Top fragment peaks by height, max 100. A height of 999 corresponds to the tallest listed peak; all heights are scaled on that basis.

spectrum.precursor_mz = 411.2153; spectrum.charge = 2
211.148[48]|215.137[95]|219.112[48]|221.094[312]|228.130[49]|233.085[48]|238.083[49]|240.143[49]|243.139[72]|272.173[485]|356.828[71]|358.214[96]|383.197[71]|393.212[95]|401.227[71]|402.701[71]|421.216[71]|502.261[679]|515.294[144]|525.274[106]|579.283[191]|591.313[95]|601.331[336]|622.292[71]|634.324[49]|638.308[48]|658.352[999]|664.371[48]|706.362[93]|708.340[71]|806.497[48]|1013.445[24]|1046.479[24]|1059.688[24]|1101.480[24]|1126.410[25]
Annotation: 272.173 (y2), 502.261 (y4), 601.331 (y5), 658.352 (y6), 221.094 (b2), 421.216 (b4), 383.197 (y3-H2O), 393.212 (a4), 402.701 (prec-NH3²⁺)
Best candidate: YGVTEPR
Assignment confidence: fairly confident
Close rivals: none
Modified residues: none | Elemental formula: C36H56N10O12 | Theoretical neutral mass: 820.4079 Da | Matched intensity: 64% | Bonds covered: 5 of 6 | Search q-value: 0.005 | Neutral mass: 820.416 Da | Order taken from the database: P6-R7

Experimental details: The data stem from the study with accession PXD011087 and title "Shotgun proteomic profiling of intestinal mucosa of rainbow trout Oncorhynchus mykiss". Sample from Oncorhynchus mykiss. Experimental condition: material: posterior intestinal mucosa; treatment: Yersinia ruckeri biotype 2 (A7959-11) bath exposure; time: 3 days post exposure; extract: FASP tryptic digest. Proteins were subjected to digestion with trypsin. Note that the instrument was TripleTOF 5600.